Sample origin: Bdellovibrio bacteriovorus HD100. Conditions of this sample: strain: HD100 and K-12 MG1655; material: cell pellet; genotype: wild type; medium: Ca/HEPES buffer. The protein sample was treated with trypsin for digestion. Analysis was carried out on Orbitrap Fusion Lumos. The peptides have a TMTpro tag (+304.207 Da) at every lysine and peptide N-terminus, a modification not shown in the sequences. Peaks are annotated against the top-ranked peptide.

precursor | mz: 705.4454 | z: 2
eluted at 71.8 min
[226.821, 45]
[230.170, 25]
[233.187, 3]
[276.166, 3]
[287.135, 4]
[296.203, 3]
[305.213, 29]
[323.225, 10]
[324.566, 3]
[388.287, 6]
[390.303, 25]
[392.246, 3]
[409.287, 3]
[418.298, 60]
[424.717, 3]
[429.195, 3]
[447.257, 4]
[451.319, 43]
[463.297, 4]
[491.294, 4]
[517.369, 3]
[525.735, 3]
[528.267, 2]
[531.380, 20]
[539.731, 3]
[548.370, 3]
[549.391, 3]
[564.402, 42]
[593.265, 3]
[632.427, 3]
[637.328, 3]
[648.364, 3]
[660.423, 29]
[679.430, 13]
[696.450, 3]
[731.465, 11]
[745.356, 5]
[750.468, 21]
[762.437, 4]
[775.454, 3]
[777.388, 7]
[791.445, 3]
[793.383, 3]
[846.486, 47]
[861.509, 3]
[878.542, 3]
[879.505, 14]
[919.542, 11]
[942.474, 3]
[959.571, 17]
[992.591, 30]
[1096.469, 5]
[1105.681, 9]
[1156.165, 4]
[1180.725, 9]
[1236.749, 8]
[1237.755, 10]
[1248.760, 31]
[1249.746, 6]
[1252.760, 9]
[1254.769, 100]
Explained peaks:
  451.32 y1 +K
  564.40 y2 +L
  679.43 y3 +D
  750.47 y4 +A
  879.51 y5 +E
  992.59 y6 +L
  418.30 b1 +I
  531.38 b2 +L
  660.42 b3 +E
  731.47 b4 +A
  846.49 b5 +D
  959.57 b6 +L
  390.30 a1
  632.43 a3
  429.20 int(LEAD)
  305.21 tag ion
Best hit: ILEADLK
Match confidence: 99%
Other contenders: n/a
PTMs: only the fixed ones | Mass error: -1.7 ppm | Cleavages seen: 6 of 6 | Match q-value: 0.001 | Protein: Uncharacterized protein (Bd2922, Q6MJ61) | Protein positions: 66-72 | Observed mass: 1408.876 Da | Residues whose order the peaks leave open: none